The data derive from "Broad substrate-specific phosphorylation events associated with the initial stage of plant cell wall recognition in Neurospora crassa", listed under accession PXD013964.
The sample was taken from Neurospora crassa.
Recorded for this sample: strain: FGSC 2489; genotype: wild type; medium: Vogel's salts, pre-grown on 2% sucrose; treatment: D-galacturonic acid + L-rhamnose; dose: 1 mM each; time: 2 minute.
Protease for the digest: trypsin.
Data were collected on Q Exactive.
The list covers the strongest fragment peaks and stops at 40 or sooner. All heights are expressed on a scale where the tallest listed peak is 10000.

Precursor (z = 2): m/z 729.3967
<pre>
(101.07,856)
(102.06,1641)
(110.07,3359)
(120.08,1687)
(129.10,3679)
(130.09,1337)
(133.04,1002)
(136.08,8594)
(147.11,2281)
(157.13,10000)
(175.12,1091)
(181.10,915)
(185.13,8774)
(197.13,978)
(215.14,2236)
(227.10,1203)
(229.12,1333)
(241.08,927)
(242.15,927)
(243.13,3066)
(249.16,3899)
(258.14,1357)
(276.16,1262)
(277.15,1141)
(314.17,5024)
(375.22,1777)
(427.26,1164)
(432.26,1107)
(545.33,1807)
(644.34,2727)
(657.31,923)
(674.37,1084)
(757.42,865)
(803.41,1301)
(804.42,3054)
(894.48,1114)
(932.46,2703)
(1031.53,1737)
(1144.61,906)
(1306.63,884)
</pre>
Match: ALELVEEEGLVEK - 90%
PTMs: none; Formula: C64H108N14O24; Theoretical neutral mass: 1456.7661 Da; Protein match: Ornithine aminotransferase (ota, U9W8E1); Residues: 338-350; Protein's organism: Neurospora crassa; Observed mass: 1456.779 Da; Order taken from the database: A1-L2, G9-L10
Fragment matches: 157.13 (a2) | 185.13 (b2) | 314.17 (b3) | 129.10 (y1-H2O) | 243.13 (int(LE)) | 932.46 (y8) | 147.11 (y1) | 215.14 (int(LE-CO)) | 545.33 (y5) | 375.22 (y3) | 1031.53 (y9) | 102.06 (imm. E) | 258.14 (y2-H2O) | 130.09 (y1-NH3) | 229.12 (int(VE)) | 803.41 (y7) | 276.16 (y2) | 427.26 (b4) | 674.37 (y6) | 1144.61 (y10)